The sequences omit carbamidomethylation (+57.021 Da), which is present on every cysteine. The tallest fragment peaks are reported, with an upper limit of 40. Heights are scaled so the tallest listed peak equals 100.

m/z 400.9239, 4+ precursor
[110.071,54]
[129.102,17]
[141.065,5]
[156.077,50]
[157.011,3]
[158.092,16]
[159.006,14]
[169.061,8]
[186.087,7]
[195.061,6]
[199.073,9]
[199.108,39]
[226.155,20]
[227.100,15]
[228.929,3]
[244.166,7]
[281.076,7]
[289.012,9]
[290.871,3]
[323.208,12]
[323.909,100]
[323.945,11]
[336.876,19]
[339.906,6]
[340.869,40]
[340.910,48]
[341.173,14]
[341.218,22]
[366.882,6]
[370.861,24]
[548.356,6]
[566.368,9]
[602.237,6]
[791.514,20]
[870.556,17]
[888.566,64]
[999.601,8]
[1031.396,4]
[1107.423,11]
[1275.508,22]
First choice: VPEPAHCAHCNTAH [60%]
Neutral mass: 1599.666 Da
Peak identities:
y1 156.077
y5 602.237
y9 1107.423
y11 1275.508
imm(H) 110.071

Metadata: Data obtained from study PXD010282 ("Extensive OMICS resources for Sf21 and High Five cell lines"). The study covers Spodoptera frugiperda and Trichoplusia ni. Sample conditions: strain: Sf21; material: cells; extract: tryptic peptides, high pH reversed-phase prefractionated; method: MaxQuant Andromeda peak list, HCD FTMS. Protease: trypsin. Fragment peaks have been charge-reduced to 1+ wherever their charge could be determined.